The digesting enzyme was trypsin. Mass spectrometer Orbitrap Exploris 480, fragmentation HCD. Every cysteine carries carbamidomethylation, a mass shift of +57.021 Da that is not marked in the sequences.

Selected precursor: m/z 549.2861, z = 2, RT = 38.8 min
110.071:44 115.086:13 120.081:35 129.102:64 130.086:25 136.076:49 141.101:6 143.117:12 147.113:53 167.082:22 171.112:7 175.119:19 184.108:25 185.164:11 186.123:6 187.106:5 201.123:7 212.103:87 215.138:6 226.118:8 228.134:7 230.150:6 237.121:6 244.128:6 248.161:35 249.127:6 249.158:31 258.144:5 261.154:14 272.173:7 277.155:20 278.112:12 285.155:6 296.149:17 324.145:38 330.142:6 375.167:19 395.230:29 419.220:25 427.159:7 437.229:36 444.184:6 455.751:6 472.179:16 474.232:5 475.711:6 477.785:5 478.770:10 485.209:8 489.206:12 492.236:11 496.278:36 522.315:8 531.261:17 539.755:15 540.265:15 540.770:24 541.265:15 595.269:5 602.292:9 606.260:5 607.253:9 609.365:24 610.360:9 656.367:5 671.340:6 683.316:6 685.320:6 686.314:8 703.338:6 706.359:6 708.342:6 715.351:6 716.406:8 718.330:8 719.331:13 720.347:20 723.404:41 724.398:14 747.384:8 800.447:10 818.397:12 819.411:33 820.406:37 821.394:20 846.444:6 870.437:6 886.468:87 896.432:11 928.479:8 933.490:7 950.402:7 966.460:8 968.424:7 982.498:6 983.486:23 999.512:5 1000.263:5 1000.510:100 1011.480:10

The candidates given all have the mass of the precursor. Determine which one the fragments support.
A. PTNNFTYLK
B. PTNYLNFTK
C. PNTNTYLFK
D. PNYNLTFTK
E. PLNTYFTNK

(D)

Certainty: almost certain, 99%
Labelled peaks: 147.113 y1; 248.161 y2; 395.230 y3; 496.278 y4; 609.365 y5; 723.404 y6; 886.468 y7; 1000.510 y8; 212.103 b2; 375.167 b3; 489.206 b4; 602.292 b5; 703.338 b6; 129.102 y1-H2O; 130.086 y1-NH3; 230.150 y2-H2O; 982.498 y8-H2O; 983.486 y8-NH3; 472.179 b4-NH3; 686.314 b6-NH3; 184.108 a2; 540.770 precursor-NH3++; 215.138 internal-LT; 228.134 internal-NL; 278.112 internal-NY; 120.081 imm(F); 136.076 imm(Y)